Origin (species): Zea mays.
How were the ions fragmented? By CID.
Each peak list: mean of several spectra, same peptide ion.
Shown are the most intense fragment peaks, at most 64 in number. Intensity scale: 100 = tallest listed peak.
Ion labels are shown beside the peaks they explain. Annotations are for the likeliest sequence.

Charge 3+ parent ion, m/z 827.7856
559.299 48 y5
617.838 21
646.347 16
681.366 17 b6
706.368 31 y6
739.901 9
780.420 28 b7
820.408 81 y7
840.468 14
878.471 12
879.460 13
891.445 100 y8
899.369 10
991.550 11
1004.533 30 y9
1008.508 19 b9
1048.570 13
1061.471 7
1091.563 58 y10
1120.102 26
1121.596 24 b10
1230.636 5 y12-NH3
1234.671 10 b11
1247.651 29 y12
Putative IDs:
* MLPPELVNNILGVSLANFPDLSK (confident)
Modifications: none; Calculated mass: 2480.3349 Da; Order not shown by the fragments: M1-L6, G12-V13, P19-K23